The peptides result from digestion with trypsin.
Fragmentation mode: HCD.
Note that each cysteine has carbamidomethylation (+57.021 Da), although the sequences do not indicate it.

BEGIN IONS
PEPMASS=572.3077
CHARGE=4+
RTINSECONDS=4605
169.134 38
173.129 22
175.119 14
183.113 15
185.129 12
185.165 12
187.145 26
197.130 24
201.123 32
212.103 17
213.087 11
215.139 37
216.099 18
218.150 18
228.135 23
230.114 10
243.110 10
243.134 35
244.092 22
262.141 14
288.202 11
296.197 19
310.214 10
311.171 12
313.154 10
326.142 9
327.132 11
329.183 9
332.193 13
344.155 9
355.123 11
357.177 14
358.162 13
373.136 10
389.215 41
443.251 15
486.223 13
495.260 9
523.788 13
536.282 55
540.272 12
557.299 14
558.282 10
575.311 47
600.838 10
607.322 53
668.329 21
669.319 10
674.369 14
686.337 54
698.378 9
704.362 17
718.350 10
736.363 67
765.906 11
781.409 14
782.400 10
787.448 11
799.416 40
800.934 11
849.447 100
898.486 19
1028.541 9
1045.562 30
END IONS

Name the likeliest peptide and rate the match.
VTLEDQIVQTNPVLEAFGNAK
How sure: secure

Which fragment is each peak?
internal PV-CO = 169.134; a(2)+ = 173.129; b(2)-H2O+ = 183.113; internal TL-CO = 187.145; internal PV = 197.130; b(2)+ = 201.123; internal NP = 212.103; internal TL = 215.139; internal TN = 216.099; y(2)+ = 218.150; internal VQ = 228.135; internal QT = 230.114; internal GNA = 243.110; internal LE = 243.134; internal DQ = 244.092; b(3)-H2O+ = 296.197; internal PVL = 310.214; internal NPV = 311.171; internal TNP = 313.154; internal VQT = 329.183; y(3)+ = 332.193; internal QTN = 344.155; internal EDQ-H2O = 355.123; internal DQI = 357.177; internal LED = 358.162; internal EDQ = 373.136; y(4)+ = 389.215; b(4)+ = 443.251; internal LEDQ = 486.223; y(5)+ = 536.282; b(5)-H2O+ = 540.272; b(5)+ = 558.282; y(6)+ = 607.322; b(6)-H2O+ = 668.329; b(6)+ = 686.337; y(7)-H2O+ = 718.350; y(7)+ = 736.363; b(7)-H2O+ = 781.409; b(7)-NH3+ = 782.400; b(7)+ = 799.416; y(15)++ = 800.934; y(8)+ = 849.447; b(8)+ = 898.486; y(10)-NH3+ = 1028.541; y(10)+ = 1045.562

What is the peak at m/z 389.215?
The peak at m/z 389.215 comes from y(4)+, that is, the last 4 residues (GNAK), charge 1+.

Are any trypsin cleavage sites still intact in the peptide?
None.

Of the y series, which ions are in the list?
y2, y3, y4, y5, y6, y7, y8, y10 and y15.

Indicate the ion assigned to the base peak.
m/z 849.447, ion y(8)+, the last 8 residues (LEAFGNAK), charge 1+.